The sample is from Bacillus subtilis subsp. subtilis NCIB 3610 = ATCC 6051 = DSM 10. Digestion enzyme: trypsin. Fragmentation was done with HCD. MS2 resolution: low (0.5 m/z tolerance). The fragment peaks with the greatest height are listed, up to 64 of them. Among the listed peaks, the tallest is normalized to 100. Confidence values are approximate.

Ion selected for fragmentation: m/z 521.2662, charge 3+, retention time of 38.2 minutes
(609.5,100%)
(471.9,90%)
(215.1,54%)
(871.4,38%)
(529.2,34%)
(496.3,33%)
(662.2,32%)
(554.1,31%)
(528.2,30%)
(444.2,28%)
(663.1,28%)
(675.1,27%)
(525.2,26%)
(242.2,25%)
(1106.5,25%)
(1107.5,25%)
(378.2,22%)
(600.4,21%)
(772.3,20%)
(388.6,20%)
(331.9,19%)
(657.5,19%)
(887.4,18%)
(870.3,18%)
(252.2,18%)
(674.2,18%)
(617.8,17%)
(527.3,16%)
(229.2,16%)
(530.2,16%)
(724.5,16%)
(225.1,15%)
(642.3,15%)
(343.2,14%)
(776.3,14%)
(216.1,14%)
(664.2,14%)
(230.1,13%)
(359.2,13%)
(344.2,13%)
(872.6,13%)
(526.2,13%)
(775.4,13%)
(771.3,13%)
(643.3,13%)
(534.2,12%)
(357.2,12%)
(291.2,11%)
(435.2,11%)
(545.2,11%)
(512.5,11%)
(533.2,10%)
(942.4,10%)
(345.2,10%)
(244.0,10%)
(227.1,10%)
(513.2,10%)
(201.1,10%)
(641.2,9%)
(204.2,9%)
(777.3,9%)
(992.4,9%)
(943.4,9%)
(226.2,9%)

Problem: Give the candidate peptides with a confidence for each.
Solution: TLLQDTDLHFSSGK
Confidence: secure, 99%

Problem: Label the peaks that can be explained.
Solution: 204.2: y2, 215.1: b2, 291.2: y3, 378.2: y4, 496.3: y9(2+), 525.2: y5, 554.1: y10(2+), 617.8: y11(2+), 662.2: y6, 674.2: y12(2+), 775.4: y7, 1106.5: y10

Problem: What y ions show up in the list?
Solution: y2, y3, y4, y5, y6, y7, y9, y10, y11 and y12.